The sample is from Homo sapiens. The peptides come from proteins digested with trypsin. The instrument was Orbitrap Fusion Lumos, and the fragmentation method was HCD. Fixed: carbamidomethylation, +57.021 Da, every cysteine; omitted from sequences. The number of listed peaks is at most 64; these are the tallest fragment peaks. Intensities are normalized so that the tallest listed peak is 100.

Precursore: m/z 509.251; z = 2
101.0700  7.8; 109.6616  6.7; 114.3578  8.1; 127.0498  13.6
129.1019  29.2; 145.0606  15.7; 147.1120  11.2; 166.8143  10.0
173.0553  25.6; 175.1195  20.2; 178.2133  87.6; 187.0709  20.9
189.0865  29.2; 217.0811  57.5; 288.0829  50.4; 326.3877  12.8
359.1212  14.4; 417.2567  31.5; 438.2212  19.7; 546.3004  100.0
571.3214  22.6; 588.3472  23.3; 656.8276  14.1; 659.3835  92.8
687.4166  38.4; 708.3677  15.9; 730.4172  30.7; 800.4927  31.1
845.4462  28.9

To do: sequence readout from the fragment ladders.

Precursor at m/z 509.251 and 2+, hence neutral mass 1016.487 Da.

From the C-terminus, the y series, with water plus one proton (19.018) as its origin:
y1 175.1195: +156.1017 = R
y ion 417.2567: +242.1372 = tentatively E + L/I, or K + N, order unknown
y ion 546.3004: +129.0437 = E
y ion 659.3835: +113.0831 = L/I
y ion 730.4172: +71.0337 = A
y ion 845.4462: +115.0290 = D
The whole peptide (MH+) lies 172.05 above the last y ion, matching tentatively D + G, order unknown

b ladder, read from the N-terminal end, beginning with a proton (1.007):
b2 173.0553: +172.0480 = tentatively D + G, order unknown
b3 288.0829: +115.0276 = D
b4 359.1212: +71.0383 = A

That gives [gap 172.0480]DALE[gap 242.1372]R; these steps do not settle the rest. Leu and Ile weigh the same, so both are written L.

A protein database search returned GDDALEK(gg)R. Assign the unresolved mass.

GD accounts for the 172.0480 gap (calc. 172.048).
K(gg) accounts for the 242.1372 gap (calc. 242.138).
Peptide mass: 1016.489 Da (calculated).

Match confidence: 0.99
Annotated peaks: y3 at 546.30 | y4 at 659.38 | b3 at 288.08 | y2 at 417.26 | y5 at 730.42 | y6 at 845.45 | b2 at 173.06 | internal-DA at 187.07 | y1 at 175.12 | a2 at 145.06 | b4 at 359.12